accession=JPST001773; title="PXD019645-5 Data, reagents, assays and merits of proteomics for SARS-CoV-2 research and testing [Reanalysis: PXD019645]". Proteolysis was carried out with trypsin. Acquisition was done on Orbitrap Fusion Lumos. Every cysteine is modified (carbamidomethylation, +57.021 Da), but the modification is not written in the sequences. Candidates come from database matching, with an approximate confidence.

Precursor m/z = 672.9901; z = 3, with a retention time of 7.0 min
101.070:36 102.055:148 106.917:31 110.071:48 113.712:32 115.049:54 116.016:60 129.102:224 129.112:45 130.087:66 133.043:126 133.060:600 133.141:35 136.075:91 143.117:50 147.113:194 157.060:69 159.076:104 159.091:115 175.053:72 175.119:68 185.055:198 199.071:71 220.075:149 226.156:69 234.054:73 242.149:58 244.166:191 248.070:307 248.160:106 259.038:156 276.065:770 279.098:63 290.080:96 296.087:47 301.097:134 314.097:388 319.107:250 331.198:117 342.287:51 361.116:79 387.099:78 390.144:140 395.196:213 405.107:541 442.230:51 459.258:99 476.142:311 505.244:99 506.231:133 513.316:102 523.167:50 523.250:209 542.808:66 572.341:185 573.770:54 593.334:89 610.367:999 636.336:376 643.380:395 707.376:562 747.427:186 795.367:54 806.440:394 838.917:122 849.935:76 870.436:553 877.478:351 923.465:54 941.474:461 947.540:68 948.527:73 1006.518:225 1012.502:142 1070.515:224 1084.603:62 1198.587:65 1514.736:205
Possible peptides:
1. CSAALADEDHSLHPPLQR (confidence 0.99)
Mods: only the fixed ones; Chemical formula: C84H133N27O29S; Monoisotopic mass: 2015.9483 Da; Precursor mass error: +0.1 ppm; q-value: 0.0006
Fragment matches: 101.070 imm(Q), 102.055 imm(E), 110.071 imm(H), 133.043 a1, 175.119 y1, 220.075 a2, 248.070 b2, 301.097 b3-H2O, 319.107 b3, 390.144 b4, 513.316 y4, 542.808 y9 2+, 610.367 y5, 747.427 y6, 849.935 y15 2+, 947.540 y8, 1084.603 y9, 1514.736 y13
Probably mixed in: DCEAYALQM[+15.9949]TK, charge 2, m/z 673.29; its peaks: 147.113 y1, 248.160 y2, 276.065 b2, 395.196 y3, 405.107 b3, 476.142 b4, 636.336 y5, 707.376 y6, 870.436 y7, 941.474 y8, 1070.515 y9